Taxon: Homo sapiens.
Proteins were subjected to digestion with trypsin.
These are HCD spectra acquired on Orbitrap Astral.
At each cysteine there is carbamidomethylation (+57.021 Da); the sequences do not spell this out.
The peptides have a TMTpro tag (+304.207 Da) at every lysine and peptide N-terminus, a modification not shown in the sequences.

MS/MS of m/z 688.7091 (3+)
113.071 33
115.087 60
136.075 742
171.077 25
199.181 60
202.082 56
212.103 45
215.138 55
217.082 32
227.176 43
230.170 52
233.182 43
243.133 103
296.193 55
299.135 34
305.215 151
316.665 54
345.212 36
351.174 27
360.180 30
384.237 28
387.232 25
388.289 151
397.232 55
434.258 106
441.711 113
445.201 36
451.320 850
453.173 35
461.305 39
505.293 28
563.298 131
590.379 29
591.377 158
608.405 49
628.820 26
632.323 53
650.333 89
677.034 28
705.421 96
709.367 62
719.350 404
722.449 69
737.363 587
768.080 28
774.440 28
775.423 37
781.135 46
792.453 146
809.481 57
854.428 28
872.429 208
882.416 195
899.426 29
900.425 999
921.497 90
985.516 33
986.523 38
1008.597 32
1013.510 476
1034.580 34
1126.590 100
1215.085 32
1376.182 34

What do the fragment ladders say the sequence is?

The uncharged mass of the precursor at m/z 688.7091 (3+) is 2063.105 Da.

Beginning at water plus a proton (19.018), read the y ions from the C-terminus:
y1 451.320: +432.302 = K(+304.21)
y2 608.405: +157.085 = R(+0.98)
y3 722.449: +114.044 = N
y4 809.481: +87.032 = S
MH+ exceeds the last y ion by 1254.63, corresponding to a gap, not read here

b series, reading in from the N-terminus, initial value a proton (1.007):
b1 434.258: +433.251 = E with the terminal +304.21
b2 563.298: +129.040 = E
b3 650.333: +87.035 = S
b4 737.363: +87.030 = S
b5 900.425: +163.062 = Y
b6 1013.510: +113.085 = L/I
b7 1126.590: +113.080 = L/I

Given the precursor mass, the b ion at 1126.590 and the y ion at 809.481 break bonds that are 129.05 apart: E

The peptide matched here is EESSYILESNR(cit)K; its mass is calculated as 2063.103 Da. The steps do not tell L from I, so the letters chosen there are not shown by the ladders.

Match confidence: highly likely, 90%
Assigned peaks:
136.08 immonium Y
199.18 internal IL-CO
202.08 internal SN
215.14 internal LE-CO
217.08 internal ES
227.18 internal IL
243.13 internal LE
296.19 y2-NH3 2+
305.22 whole tag
434.26 b1
451.32 y1
563.30 b2
591.38 y2-NH3
608.41 y2
632.32 b3-H2O
650.33 b3
705.42 y3-NH3
709.37 a4
719.35 b4-H2O
722.45 y3
737.36 b4
792.45 y4-NH3
809.48 y4
872.43 a5
882.42 b5-H2O
900.43 b5
921.50 y5-NH3
985.52 a6
986.52 a6 isotope
1013.51 b6
1034.58 y6-NH3
1126.59 b7